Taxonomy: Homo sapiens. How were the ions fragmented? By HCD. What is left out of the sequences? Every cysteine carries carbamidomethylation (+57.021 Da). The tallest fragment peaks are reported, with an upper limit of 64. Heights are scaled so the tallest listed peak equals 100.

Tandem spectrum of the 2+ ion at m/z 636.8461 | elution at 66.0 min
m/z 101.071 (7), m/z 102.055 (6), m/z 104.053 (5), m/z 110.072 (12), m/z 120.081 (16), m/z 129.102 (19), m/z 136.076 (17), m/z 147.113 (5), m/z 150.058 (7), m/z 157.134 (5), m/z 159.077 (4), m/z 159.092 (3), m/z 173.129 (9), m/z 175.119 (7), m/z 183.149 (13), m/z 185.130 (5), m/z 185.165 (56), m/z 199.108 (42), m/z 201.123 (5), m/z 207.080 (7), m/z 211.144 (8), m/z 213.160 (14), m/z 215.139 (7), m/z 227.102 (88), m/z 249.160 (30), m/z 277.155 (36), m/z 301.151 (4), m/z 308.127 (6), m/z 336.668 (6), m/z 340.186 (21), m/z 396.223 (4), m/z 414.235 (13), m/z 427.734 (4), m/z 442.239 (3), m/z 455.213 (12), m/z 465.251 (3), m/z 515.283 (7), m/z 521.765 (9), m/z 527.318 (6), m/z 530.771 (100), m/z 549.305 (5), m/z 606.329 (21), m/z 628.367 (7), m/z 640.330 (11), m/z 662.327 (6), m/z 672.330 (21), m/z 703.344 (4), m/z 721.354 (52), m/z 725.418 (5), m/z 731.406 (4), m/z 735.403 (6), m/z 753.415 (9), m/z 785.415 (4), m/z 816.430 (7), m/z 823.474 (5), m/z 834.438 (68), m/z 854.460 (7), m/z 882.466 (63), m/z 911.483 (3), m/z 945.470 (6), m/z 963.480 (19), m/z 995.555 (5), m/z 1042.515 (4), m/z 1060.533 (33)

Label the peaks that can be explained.
m/z 102.055: imm. E
m/z 104.053: imm. M
m/z 150.058: y1
m/z 159.077: internal TG
m/z 183.149: internal IP-28
m/z 185.165: a2
m/z 199.108: internal PE-28
m/z 207.080: y2
m/z 211.144: internal IP
m/z 213.160: b2
m/z 215.139: internal LT
m/z 227.102: internal PE
m/z 301.151: internal N[Deamidated]GK
m/z 308.127: y3
m/z 340.186: internal IPE
m/z 414.235: internal LN[Deamidated]GK
m/z 455.213: internal PELN[Deamidated]
m/z 521.765: y10-18^2
m/z 530.771: y10^2
m/z 549.305: y5
m/z 606.329: y6
m/z 640.330: internal PELN[Deamidated]GK
m/z 703.344: y7-18
m/z 721.354: y7
m/z 816.430: y8-18
m/z 834.438: y8
m/z 945.470: y9-18
m/z 963.480: y9
m/z 1042.515: y10-18
m/z 1060.533: y10

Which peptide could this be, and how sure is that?
VIPELN[Deamidated]GKLTGM
ID confidence: almost certain

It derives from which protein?
Glyceraldehyde-3-phosphate dehydrogenase (GAPDH, P04406), residues 220 to 231.

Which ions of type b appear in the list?
b2.

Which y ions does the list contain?
y1, y2, y3, y5, y6, y7, y8, y9 and y10.